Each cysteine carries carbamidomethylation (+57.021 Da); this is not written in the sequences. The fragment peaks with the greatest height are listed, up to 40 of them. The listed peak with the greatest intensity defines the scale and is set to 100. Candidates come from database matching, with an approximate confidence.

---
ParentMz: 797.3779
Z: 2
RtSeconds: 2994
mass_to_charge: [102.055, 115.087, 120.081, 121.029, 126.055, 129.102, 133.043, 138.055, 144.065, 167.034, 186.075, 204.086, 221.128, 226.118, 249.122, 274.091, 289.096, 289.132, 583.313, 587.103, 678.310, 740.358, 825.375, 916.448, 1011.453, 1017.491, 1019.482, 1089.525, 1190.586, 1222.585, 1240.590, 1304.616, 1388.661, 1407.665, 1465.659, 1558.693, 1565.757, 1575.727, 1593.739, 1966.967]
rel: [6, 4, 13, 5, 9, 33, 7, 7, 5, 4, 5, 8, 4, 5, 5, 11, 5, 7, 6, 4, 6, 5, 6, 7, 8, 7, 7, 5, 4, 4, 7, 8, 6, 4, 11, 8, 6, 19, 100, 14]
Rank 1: AGCKNFFWKTFTS
Chance of being right: 90%
Other candidates: none in contention
Mods: only the fixed ones; Mass error: -2.1 ppm; Explained intensity: 17%; Precursor neutral mass: 1592.741 Da
Marked peaks: {"y5": 583.31, "y7": 916.45, "b3": 289.10, "b6": 678.31, "b7": 825.38, "b8": 1011.45, "b10": 1240.59, "b10-18": 1222.59, "imm. F": 120.08, "imm. C(cam)": 133.04}

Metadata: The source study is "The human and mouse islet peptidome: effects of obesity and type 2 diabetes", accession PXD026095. Species in the dataset: Homo sapiens and Mus musculus. Protease treatment was omitted before the peptides were measured. MS instrument: Q Exactive.